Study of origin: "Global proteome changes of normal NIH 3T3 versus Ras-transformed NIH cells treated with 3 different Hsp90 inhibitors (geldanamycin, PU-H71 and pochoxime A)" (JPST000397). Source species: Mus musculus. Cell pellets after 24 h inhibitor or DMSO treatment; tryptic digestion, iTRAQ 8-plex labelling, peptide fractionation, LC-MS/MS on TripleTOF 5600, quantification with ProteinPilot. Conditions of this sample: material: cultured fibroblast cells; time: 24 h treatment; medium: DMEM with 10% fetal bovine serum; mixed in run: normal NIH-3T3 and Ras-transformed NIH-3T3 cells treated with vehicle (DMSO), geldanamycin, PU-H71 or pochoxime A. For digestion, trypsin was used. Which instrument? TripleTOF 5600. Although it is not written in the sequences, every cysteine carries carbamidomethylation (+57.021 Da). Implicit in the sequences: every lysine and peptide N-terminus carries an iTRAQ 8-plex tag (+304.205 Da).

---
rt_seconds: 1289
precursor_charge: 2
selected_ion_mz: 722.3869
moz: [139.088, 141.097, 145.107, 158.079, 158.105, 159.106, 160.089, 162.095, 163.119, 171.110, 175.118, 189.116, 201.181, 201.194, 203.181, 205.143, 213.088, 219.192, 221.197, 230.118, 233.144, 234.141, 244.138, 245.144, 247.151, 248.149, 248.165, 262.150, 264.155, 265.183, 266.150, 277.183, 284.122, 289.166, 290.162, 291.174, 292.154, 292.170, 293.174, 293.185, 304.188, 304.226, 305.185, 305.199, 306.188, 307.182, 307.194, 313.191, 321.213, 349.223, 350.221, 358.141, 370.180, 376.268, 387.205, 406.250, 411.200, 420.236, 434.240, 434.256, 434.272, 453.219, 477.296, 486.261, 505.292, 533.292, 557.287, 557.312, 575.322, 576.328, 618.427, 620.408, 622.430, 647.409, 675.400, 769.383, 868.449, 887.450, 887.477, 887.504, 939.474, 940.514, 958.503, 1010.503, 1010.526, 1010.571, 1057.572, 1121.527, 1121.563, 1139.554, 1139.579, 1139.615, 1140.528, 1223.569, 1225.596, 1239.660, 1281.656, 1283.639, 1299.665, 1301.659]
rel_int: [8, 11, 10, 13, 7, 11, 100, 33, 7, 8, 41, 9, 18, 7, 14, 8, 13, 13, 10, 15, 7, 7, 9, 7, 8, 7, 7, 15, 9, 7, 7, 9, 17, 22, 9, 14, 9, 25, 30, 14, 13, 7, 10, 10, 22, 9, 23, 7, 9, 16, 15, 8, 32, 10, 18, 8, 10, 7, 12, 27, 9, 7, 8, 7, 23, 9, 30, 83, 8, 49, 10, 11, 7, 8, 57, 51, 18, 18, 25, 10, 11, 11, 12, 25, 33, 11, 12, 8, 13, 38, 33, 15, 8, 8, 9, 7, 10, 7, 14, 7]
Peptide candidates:
1) EAAVPDAVPDR, probability 0.99
Elemental formula: C55[13C]7H102N17[15N]O21; Calculated mass: 1442.7672 Da; Precursor mass error: -5.5 ppm; Intensity explained: 32%; Cleavages seen: 8 of 10; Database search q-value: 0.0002; Measured neutral mass: 1442.759 Da
Peak annotations: y1 (175.118) | y3 (387.205) | y4 (486.261) | y5 (557.312) | y7 (769.383) | y8 (868.449) | y9 (939.474) | y10 (1010.526) | b1 (434.256) | b2 (505.292) | b3 (576.328) | b4 (675.400) | b6 (887.477) | b7 (958.503) | b8 (1057.572) | b7-H2O (940.514) | a2 (477.296) | int. PDA (284.122)